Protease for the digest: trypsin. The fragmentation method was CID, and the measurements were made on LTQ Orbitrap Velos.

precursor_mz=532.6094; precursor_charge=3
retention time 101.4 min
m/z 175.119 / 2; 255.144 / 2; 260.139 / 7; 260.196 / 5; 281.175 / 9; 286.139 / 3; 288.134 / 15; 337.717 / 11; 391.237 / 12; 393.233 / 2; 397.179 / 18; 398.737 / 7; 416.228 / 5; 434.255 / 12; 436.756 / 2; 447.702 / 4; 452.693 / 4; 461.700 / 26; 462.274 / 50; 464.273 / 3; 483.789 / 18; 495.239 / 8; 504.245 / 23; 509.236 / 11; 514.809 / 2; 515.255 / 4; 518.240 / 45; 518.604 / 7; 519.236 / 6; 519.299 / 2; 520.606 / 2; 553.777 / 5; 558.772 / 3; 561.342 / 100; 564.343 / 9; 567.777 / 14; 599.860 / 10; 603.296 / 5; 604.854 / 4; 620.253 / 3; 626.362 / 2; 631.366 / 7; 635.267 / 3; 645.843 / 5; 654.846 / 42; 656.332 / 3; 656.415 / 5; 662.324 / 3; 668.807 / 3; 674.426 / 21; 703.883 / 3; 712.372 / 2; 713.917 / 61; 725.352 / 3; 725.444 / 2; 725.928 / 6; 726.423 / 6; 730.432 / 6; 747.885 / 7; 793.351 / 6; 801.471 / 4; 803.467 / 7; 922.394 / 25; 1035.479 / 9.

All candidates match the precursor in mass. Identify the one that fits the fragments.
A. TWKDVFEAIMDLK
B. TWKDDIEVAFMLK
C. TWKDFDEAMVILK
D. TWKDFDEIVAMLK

Answer: D (TWKDFDEIVAMLK). Number of matched b and y ions: 7 for A, 9 for B, 14 for C and 21 for D.

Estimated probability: 99%
Ion assignments:
260.139 → a2
260.196 → y2
281.175 → y5 2+
288.134 → b2
337.717 → y6 2+
391.237 → y3
393.233 → y7-H2O 2+
397.179 → b6 2+
416.228 → b3
452.693 → b7-H2O 2+
461.700 → b7 2+
462.274 → y4
509.236 → b8-H2O 2+
518.240 → b8 2+
558.772 → b9-H2O 2+
561.342 → y5
567.777 → b9 2+
603.296 → b10 2+
645.843 → y11-H2O 2+
654.846 → y11 2+
674.426 → y6
725.352 → b12 2+
747.885 → y12 2+
793.351 → b6
803.467 → y7
922.394 → b7
1035.479 → b8